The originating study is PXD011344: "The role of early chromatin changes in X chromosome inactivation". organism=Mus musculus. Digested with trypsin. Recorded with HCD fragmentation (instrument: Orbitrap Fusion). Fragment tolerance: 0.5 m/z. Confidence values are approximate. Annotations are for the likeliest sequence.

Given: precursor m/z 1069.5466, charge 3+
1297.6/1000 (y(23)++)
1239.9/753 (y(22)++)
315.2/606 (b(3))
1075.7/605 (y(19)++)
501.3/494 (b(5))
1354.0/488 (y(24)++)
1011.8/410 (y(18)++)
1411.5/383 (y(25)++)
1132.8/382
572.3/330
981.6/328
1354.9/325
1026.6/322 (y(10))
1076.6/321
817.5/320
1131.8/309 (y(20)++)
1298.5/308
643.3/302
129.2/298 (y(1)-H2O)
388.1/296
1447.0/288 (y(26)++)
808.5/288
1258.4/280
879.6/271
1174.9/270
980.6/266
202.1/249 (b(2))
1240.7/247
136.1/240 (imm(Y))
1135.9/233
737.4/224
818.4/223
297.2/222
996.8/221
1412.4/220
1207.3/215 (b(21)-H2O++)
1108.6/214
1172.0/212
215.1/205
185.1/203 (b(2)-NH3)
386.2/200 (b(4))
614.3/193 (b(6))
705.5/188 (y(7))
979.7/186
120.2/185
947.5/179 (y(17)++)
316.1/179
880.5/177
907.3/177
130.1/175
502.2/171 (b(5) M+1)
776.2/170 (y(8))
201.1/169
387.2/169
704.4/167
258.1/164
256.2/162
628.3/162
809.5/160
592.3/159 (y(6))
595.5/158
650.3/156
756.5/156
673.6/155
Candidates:
1. NSLADLDSQLQEQERIINISYALASEASK (99%)
Elemental formula: C136H224N38O51
Calculated monoisotopic mass: 3205.6103 Da
Explained intensity: 46%
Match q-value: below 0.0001